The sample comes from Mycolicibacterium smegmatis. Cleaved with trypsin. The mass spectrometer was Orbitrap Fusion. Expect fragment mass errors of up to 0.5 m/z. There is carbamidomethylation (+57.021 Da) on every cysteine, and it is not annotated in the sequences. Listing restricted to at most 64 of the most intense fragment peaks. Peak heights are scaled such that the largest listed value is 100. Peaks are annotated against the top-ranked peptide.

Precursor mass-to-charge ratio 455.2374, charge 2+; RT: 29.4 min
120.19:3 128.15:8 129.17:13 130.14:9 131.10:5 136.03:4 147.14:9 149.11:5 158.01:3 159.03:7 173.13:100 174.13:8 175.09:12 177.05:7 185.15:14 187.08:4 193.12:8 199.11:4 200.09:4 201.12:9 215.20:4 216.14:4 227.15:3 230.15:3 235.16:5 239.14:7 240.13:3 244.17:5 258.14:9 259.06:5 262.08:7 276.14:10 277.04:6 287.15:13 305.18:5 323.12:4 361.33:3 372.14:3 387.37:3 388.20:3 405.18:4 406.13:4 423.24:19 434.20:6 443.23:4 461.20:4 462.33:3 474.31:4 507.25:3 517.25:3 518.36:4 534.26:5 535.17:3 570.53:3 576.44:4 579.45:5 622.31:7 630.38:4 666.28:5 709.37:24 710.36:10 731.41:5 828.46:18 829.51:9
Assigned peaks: 120.19 imm(F) | 129.17 y1-H2O | 147.14 y1 | 173.13 a2 | 201.12 b2 | 258.14 y2-H2O | 276.14 y2 | 405.18 y3-H2O | 423.24 y3 | 534.26 y4-NH3 | 622.31 y5 | 709.37 y6 | 710.36 y6 M+1
Hits:
1) SISAQFEK (98%)
Error: -0.1 ppm | Backbone bonds with an ion: 5 of 7 | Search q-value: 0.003 | Neutral mass: 908.460 Da | Order taken from the database: S1-I2, A4-Q5